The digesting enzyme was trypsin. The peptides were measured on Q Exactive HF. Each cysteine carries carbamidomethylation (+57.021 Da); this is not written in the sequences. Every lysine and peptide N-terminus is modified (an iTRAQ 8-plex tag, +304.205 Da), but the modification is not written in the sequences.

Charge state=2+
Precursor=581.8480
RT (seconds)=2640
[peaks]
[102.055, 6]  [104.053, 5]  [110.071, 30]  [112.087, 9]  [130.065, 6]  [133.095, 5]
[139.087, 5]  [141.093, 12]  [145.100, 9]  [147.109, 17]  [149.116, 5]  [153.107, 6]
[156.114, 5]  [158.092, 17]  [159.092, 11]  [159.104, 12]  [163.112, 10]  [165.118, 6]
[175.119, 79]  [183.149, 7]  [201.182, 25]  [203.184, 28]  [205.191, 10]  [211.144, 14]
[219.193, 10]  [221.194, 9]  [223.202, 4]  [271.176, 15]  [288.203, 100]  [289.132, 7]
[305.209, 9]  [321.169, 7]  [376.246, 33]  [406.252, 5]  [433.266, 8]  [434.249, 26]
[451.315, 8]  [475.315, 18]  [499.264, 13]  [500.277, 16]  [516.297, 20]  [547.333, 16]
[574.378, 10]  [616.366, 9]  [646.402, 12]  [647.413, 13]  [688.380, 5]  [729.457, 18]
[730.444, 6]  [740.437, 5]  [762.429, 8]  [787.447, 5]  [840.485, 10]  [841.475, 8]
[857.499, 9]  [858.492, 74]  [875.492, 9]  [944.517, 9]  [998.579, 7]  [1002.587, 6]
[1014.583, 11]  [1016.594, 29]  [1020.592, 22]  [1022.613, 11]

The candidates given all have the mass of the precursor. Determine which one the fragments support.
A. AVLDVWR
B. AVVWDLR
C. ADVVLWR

Choice B, AVVWDLR.

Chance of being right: 95%
Explained peaks:
288.203	y(2)
175.119	y(1)
376.246	b(1)
475.315	b(2)
158.092	y(1)-NH3
271.176	y(2)-NH3
159.092	imm. W
574.378	b(3)
112.087	imm. R-NH3
857.499	b(5)-H2O
875.492	b(5)
688.380	y(5)
787.447	y(6)